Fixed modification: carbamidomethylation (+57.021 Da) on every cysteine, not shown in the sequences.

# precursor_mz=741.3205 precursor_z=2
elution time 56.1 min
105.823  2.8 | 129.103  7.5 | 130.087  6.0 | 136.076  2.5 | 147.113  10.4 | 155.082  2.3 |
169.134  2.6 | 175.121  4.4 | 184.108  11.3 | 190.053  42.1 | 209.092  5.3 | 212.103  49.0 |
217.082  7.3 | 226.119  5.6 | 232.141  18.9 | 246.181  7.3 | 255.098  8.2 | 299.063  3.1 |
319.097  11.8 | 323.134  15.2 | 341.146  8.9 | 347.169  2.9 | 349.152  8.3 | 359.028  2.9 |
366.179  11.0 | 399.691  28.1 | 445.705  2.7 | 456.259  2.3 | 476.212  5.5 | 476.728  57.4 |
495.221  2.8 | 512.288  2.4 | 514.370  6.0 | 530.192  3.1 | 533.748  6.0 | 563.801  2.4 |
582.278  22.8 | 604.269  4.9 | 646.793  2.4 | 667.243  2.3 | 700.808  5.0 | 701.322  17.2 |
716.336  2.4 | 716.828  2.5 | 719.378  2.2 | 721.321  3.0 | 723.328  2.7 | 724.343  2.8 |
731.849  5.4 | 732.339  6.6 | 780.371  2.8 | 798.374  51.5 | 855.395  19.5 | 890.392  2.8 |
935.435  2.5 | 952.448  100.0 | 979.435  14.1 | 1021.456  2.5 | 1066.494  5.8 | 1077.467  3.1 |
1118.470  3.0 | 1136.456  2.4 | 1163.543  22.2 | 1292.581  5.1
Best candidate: [+42.0106]-M[+15.9949]EPNPGPPGAEDGR (secure, 99%)
Modified residues: acetylation on the N-terminus and oxidation on M1
Formula: C60H92N18O24S
Theoretical neutral mass: 1480.6253 Da
Precursor mass error: +0.8 ppm
Cleavages seen: 12 of 13
Source protein: Protein phosphatase 1 regulatory subunit 37 (A0A8V0Y854)
Location: 1-14
Protein's organism: Gallus gallus
Measured neutral mass: 1480.626 Da
Residues whose order the peaks leave open: G9-A10
Assignments: 175.121 y1 | 232.141 y2 | 347.169 y3 | 476.212 y4 | 604.269 y6 | 701.322 y7 | 798.374 y8 | 399.691 y8^2 | 855.395 y9 | 952.448 y10 | 476.728 y10^2 | 1066.494 y11 | 533.748 y11^2 | 1163.543 y12 | 582.278 y12^2 | 1292.581 y13 | 646.793 y13^2 | 190.053 b1 | 319.097 b2 | 530.192 b4 | 780.371 y8-H2O | 255.098 b2-CH4SO | 667.243 b6-NH3 | 155.082 internal PG | 184.108 internal PN-CO | 212.103 internal PN | 226.119 internal PGA | 323.134 internal EPN-H2O | 341.146 internal EPN | 366.179 internal PNPG

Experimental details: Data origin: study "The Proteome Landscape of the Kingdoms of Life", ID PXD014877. Sample details: organism: Gallus gallus; fraction: high-pH fraction 7. The proteins had been digested by trypsin. The peptide ions were fragmented by HCD; the mass spectrometer was Q Exactive.